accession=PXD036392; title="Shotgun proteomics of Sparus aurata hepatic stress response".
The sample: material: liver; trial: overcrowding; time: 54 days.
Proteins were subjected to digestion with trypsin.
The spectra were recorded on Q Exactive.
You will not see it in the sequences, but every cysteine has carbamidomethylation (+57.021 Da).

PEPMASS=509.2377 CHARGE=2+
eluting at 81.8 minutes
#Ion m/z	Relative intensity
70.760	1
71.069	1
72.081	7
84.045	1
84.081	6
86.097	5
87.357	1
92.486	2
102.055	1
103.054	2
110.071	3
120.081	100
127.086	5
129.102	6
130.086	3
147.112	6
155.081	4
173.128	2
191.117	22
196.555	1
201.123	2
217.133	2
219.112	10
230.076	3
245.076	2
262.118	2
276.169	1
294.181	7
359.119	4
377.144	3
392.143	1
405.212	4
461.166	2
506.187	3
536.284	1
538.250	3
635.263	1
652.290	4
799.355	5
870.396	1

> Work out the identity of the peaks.
y1 +K = 147.112, y2 +F = 294.181, y4 +DE = 538.250, y5 +N = 652.290, y6 +F = 799.355, y7 +A = 870.396, b2 +FA = 219.112, y1-18 = 129.102, y1-17 = 130.086, y2-18 = 276.169, y3-18 = 405.212, y5-17 = 635.263, a2 = 191.117, internal ND = 230.076, internal DE = 245.076, internal FN = 262.118, internal NDE = 359.119, internal FND = 377.144, internal DEF = 392.143, internal FNDE = 506.187, immonium E-18 = 84.045, immonium K-17 = 84.081, immonium E = 102.055, immonium F = 120.081

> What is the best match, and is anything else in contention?
FAFNDEFK (confidence 99%)